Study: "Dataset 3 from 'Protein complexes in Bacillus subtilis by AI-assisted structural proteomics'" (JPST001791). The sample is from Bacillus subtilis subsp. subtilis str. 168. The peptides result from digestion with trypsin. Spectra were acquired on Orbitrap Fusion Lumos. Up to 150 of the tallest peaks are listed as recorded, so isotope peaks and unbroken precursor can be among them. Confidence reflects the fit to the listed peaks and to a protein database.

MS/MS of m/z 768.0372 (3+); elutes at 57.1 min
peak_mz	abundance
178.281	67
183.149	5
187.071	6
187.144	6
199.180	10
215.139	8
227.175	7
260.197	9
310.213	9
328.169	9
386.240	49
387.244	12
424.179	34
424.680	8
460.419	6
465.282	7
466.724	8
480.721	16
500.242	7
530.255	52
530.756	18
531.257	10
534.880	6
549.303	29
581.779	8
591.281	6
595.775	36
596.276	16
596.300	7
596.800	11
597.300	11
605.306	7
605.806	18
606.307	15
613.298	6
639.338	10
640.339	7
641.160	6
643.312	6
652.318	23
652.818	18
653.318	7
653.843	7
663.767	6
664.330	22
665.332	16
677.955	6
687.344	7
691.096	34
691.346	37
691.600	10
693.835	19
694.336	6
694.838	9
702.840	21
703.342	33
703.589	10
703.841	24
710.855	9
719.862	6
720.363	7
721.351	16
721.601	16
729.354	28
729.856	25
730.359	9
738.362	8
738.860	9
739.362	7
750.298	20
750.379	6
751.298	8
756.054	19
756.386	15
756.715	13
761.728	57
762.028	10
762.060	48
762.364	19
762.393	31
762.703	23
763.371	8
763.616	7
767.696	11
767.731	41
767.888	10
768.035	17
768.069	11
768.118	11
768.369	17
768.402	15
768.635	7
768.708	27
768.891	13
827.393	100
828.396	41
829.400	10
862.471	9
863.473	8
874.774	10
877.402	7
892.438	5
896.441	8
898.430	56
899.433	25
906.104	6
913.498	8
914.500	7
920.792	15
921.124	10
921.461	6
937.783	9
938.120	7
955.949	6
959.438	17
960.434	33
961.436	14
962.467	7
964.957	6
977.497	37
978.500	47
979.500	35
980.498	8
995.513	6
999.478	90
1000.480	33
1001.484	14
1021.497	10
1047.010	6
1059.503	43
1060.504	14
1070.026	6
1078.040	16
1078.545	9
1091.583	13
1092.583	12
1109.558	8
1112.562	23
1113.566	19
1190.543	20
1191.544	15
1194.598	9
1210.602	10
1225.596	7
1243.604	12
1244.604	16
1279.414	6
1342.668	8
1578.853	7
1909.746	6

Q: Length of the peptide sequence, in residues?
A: Residue count: 20.

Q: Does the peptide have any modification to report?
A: Yes. What should be reported: oxidation on M1.

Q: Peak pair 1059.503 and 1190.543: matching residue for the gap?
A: Spacing 131.040 -> methionine (M), residue mass 131.040.

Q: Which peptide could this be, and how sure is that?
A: M[Oxidation]KESEEPIVMLTAYDYPAAK, 99%

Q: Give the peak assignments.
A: 386.24 y(4), 549.30 y(5), 664.33 y(6), 827.39 y(7), 898.43 y(8), 999.48 y(9), 500.24 y(9)++, 1112.56 y(10), 1243.60 y(11), 1342.67 y(12), 1078.04 y(19)++, 750.30 b(6), 424.18 b(7)++, 960.43 b(8), 480.72 b(8)++, 1059.50 b(9), 530.26 b(9)++, 1190.54 b(10), 595.78 b(10)++, 652.32 b(11)++, 702.84 b(12)++, 738.36 b(13)++, 877.40 b(15)++, 1225.60 y(11)-H2O, 613.30 y(11)-H2O++, 719.86 y(13)-NH3++, 896.44 b(8)-CH4SO, 643.31 b(11)-H2O++, 693.84 b(12)-H2O++, 729.35 b(13)-H2O++, 762.03 precursor-H2O+++, 762.36 precursor-NH3+++, 768.04 precursor+++, 187.14 int LT-CO, 215.14 int LT, 310.21 int PIV, 387.24 y(4) 13C, 424.68 b(7)++ 13C, 530.76 b(9)++ 13C, 531.26 b(9)++ 13C2, 596.28 b(10)++ 13C, 652.82 b(11)++ 13C, 653.32 b(11)++ 13C2, 665.33 y(6) 13C, 694.34 b(12)-H2O++ 13C, 694.84 b(12)-H2O++ 13C2, 703.34 b(12)++ 13C, 703.84 b(12)++ 13C2, 720.36 y(13)-NH3++ 13C, 729.86 b(13)-H2O++ 13C, 730.36 b(13)-H2O++ 13C2, 738.86 b(13)++ 13C, 739.36 b(13)++ 13C2, 751.30 b(6) 13C, 762.70 precursor-NH3+++ 13C, 768.37 precursor+++ 13C, 768.71 precursor+++ 13C2, 828.40 y(7) 13C, 829.40 y(7) 13C2, 899.43 y(8) 13C, 961.44 b(8) 13C, 1000.48 y(9) 13C, 1001.48 y(9) 13C2, 1060.50 b(9) 13C, 1078.55 y(19)++ 13C, 1113.57 y(10) 13C, 1191.54 b(10) 13C, 1244.60 y(11) 13C

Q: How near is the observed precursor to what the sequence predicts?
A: The mass error is -0.5 ppm, as the calculated m/z is 768.0376.